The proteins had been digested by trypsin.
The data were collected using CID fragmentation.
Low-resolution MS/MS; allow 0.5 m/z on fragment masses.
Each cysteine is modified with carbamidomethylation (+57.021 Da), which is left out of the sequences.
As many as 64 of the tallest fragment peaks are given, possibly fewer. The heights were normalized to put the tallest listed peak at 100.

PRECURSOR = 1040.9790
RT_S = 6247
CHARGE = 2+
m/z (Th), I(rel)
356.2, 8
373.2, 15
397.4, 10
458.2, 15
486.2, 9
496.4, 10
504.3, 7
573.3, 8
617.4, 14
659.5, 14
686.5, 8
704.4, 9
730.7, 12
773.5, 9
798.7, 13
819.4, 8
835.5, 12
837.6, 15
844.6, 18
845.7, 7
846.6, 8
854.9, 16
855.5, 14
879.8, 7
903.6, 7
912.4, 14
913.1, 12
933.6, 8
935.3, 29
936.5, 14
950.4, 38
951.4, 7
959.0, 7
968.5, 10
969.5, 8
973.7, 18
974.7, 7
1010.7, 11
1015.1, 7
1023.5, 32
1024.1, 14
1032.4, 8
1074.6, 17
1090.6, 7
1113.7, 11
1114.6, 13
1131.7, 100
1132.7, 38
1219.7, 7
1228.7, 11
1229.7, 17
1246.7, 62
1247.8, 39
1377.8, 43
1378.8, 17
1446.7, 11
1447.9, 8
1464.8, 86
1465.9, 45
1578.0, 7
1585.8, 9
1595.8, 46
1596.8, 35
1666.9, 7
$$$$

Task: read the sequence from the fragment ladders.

The precursor ion at m/z 1040.9790 carries charge 2+, so its neutral mass is 2079.943 Da.

Reading the y ions from the C-terminus, with water plus a proton (19.018) as the start:
y ion 397.4: +378.4 = a gap (residues unknown)
y ion 496.4: +99.0 = V
y ion 659.5: +163.1 = Y
y ion 730.7: +71.2 = A
y ion 844.6: +113.9 = N
y ion 973.7: +129.1 = E
y ion 1074.6: +100.9 = T
y ion 1131.7: +57.1 = G
y ion 1246.7: +115.0 = D
y ion 1377.8: +131.1 = M
y ion 1464.8: +87.0 = S
y ion 1595.8: +131.0 = M
Remaining mass between the last y ion and MH+: 485.2 = a gap (residues unknown)

b-ion ladder, read starting at the N-terminus, from a single proton (1.007):
b ion 373.2: +372.2 = a gap consistent with W + W
b ion 486.2: +113.0 = L/I
b ion 617.4: +131.2 = M
b ion 704.4: +87.0 = S
b ion 835.5: +131.1 = M
b ion 950.4: +114.9 = D
b ion 1585.8: +635.4 = a gap (residues unknown)

Sequence with mass gaps: [372.2]LMSMDGTENAYV[378.4]. Mass does not tell L from I, so L stands for either.

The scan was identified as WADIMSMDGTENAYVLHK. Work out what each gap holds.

372.2 Da is WAD, whose residues add up to 372.143.
378.4 Da is LHK, whose residues add up to 378.238.
Calculated mass 2079.939 Da; observed 2079.943 Da.

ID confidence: 99%
Peaks accounted for:
ion	m/z
b3-NH3	356.2
b3	373.2
y3	397.4
b4	486.2
y4	496.4
b5	617.4
y5	659.5
b6-H2O	686.5
b6	704.4
y6	730.7
y14²⁺	798.7
b7	835.5
y7	844.6
y7 iso1	845.7
y16-H2O²⁺	903.6
b8	950.4
b8 iso1	951.4
y8	973.7
y8 iso1	974.7
y9	1074.6
b10-H2O	1090.6
y10-H2O	1113.7
y10-NH3	1114.6
y10	1131.7
y10 iso1	1132.7
b11-H2O	1219.7
y11-H2O	1228.7
y11-NH3	1229.7
y11	1246.7
y11 iso1	1247.8
y12	1377.8
y12 iso1	1378.8
y13-H2O	1446.7
y13-H2O iso1	1447.9
y13	1464.8
y13 iso1	1465.9
b14	1585.8
y14	1595.8
y14 iso1	1596.8
b15-H2O	1666.9